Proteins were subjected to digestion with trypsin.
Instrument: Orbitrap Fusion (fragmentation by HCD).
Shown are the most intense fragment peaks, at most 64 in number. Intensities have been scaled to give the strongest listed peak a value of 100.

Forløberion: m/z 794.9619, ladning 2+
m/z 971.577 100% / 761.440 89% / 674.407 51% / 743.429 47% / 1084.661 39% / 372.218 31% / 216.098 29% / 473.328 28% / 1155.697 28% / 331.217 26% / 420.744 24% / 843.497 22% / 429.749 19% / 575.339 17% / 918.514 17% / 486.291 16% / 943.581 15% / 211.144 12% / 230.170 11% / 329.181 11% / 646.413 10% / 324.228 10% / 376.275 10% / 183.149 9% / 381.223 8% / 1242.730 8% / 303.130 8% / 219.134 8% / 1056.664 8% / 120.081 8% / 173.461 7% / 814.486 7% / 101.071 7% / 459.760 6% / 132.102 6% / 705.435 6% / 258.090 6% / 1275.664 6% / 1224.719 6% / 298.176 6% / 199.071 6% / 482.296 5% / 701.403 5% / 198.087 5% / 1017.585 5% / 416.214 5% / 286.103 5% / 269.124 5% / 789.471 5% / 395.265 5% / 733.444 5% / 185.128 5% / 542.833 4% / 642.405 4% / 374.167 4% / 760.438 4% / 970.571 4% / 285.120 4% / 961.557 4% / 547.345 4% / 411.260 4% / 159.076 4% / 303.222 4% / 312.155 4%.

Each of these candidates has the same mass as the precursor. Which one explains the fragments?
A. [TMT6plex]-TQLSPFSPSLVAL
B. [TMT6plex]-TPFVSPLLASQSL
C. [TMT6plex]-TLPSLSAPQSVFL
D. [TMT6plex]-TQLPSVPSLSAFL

B.

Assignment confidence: confident, 99%
Ions assigned:
mz,ion
971.577,b7
761.440,b5
674.407,b4
743.429,b5-H2O
1084.661,b8
216.098,int(SQ)
1155.697,b9
331.217,b1
575.339,b3
943.581,a7
211.144,int(PL)
230.170,intact tag
329.181,y3-H2O
646.413,a4
324.228,int(PLL)
183.149,int(PL-CO)
1242.730,b10
303.130,int(SQS)
219.134,y2
1056.664,a8
120.081,imm(F)
101.071,imm(Q)
132.102,y1
1224.719,b10-H2O
298.176,int(SPL)
482.296,int(PLLAS)
198.087,int(SQ-H2O)
416.214,y4-H2O
395.265,int(PLLA)
733.444,a5
185.128,int(LA)
374.167,int(ASQS)
285.120,int(SQS-H2O)
547.345,a3
411.260,int(SPLL)
159.076,int(AS)
303.222,a1